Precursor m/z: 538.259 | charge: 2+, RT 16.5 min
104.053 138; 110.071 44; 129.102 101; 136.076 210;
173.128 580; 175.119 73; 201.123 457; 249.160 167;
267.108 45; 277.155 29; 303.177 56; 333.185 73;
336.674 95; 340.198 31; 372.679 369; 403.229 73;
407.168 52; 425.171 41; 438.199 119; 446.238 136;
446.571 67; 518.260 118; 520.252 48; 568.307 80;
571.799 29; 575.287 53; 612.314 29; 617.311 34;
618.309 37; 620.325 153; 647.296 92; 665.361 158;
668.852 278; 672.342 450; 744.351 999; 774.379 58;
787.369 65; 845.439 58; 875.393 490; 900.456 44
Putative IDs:
1) TVMPEDVER	0.99
Peaks accounted for:
104.053 138 "imm. M"; 110.071 44 "none"; 129.102 101 "none"; 136.076 210 "none";
173.128 580 "a2"; 175.119 73 "y1"; 201.123 457 "b2"; 249.160 167 "none";
267.108 45 "none"; 277.155 29 "none"; 303.177 56 "none"; 333.185 73 "none";
336.674 95 "none"; 340.198 31 "none"; 372.679 369 "y6²⁺"; 403.229 73 "y3";
407.168 52 "none"; 425.171 41 "none"; 438.199 119 "y7²⁺"; 446.238 136 "none";
446.571 67 "none"; 518.260 118 "y4"; 520.252 48 "none"; 568.307 80 "none";
571.799 29 "none"; 575.287 53 "none"; 612.314 29 "none"; 617.311 34 "none";
618.309 37 "none"; 620.325 153 "none"; 647.296 92 "y5"; 665.361 158 "none";
668.852 278 "none"; 672.342 450 "none"; 744.351 999 "y6"; 774.379 58 "none";
787.369 65 "none"; 845.439 58 "none"; 875.393 490 "y7"; 900.456 44 "none"
Probable second peptide in the scan: LYPPNKLDPGQNTR (3+, m/z 538.29): b2 277.155, y5 575.287, y6 672.342, y7 787.369, y8 900.456

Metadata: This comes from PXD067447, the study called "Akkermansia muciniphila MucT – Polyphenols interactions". Taxon: Akkermansia muciniphila ATCC BAA-835. The sample: strain: MucT (ATCC BAA-835); material: cells; medium: basal medium; treatment: vehicle control; time: 21 h. The protein sample was treated with trypsin for digestion. Mass spectrometer: Orbitrap Exploris 480. Fragmentation method: HCD.